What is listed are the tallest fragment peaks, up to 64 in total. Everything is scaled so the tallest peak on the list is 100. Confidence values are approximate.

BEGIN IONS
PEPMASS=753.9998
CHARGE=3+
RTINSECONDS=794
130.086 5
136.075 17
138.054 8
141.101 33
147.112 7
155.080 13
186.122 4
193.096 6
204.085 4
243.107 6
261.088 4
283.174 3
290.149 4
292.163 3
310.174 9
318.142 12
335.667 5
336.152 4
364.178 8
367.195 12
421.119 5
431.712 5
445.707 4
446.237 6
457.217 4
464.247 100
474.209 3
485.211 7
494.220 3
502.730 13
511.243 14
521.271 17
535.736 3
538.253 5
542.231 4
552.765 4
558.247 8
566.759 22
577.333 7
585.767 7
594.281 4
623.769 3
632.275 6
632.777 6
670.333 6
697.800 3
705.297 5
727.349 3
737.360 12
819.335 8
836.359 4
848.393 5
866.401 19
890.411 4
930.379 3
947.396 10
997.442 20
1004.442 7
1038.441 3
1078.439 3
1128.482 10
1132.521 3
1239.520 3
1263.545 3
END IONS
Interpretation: [+57.0215]-KPSYHGYNQMMEC[+57.0215]LPGYK
Probability correct: 0.80
Not ruled out: K[+57.0215]PSYHGYNQMMEC[+57.0215]LPGYK (prob. 0.10)
The fragments leave the site open.
Source protein: Latent-transforming growth factor beta-binding protein 1 (LTBP1, Q14766) | Position in protein: 600-617
Marked peaks (first sequence):
- y4, 464.247
- b9(2+), 566.759
- y8, 997.442
- y7, 866.401
- imm Y, 136.075
- int PG, 155.080
- b8(2+), 502.730
- y6, 737.360
- y3, 367.195
- int PGY, 318.142
- b15(2+), 947.396
- y9, 1128.482
- y2, 310.174
- b6(2+), 364.178
- b9-NH3(2+), 558.247
- int PSYH, 485.211
- y5, 577.333
- y1, 147.112
- b8, 1004.442
- y4-H2O, 446.237
- b5, 670.333
- b10(2+) isotope, 632.777
- int NQ, 243.107
- b10(2+), 632.275
- y7-H2O, 848.393
- y1-NH3, 130.086
- int MEC[+57.0215], 421.119
- b5(2+), 335.667
- int PSYHGY, 705.297
- b7, 890.411
- b7(2+), 445.707
- int PSYHG, 542.231
- int ME, 261.088
- b1, 186.122
- b9, 1132.521
- y2-H2O, 292.163
- b6, 727.349
- b2, 283.174
- b11(2+), 697.800
- b10, 1263.545
- b8-NH3(2+), 494.220
- y10-NH3, 1239.520
- b10-NH3(2+), 623.769

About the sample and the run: This sample is of Homo sapiens origin. Experimental condition: strain: HEK293T; material: recombinant protein purified from conditioned medium; genotype: wild type; protein: LTBP1. Digested with trypsin. Data were collected with HCD fragmentation on Q Exactive.